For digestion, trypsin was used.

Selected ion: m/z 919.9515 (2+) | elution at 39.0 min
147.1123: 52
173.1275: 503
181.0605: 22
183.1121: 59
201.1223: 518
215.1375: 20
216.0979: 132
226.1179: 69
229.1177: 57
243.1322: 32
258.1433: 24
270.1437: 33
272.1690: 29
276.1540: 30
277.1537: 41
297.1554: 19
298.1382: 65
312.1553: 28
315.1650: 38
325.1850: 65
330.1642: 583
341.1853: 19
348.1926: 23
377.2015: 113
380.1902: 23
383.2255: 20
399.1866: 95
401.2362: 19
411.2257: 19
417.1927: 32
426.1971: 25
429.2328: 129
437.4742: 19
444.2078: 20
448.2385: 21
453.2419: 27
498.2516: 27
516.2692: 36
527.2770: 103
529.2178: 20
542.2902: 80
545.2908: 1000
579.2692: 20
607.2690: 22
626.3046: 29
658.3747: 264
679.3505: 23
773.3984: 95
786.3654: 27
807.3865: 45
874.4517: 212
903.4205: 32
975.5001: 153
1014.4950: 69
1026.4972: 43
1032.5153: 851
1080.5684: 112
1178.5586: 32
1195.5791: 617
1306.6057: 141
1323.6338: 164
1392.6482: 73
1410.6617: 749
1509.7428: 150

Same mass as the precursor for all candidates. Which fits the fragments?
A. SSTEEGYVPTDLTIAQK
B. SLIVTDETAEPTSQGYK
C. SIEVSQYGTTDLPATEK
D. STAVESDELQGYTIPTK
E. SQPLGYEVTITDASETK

The answer is C. How many b and y ions does each candidate match? 1 for A, 2 for B, 19 for C, 1 for D and 3 for E.

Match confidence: 99%
Fragment assignments:
y1: 147.1123
a2: 173.1275
b2-H2O: 183.1121
b2: 201.1223
int(IE-CO): 215.1375
int(SQ): 216.0979
int(EV): 229.1177
int(IE): 243.1322
y2-H2O: 258.1433
int(PAT): 270.1437
y2: 276.1540
int(VSQ-H2O): 297.1554
b3-H2O: 312.1553
int(VSQ): 315.1650
b3: 330.1642
y3: 377.2015
int(LPAT): 383.2255
int(PATE): 399.1866
a4: 401.2362
b4-H2O: 411.2257
b4: 429.2328
int(EVSQ): 444.2078
y4: 448.2385
b5-H2O: 498.2516
b5: 516.2692
y5-H2O: 527.2770
y5: 545.2908
y6: 658.3747
y7: 773.3984
b7: 807.3865
y8: 874.4517
y9: 975.5001
y10: 1032.5153
y11-NH3: 1178.5586
y11: 1195.5791
y12-NH3: 1306.6057
y12: 1323.6338
y13-H2O: 1392.6482
y13: 1410.6617
y14: 1509.7428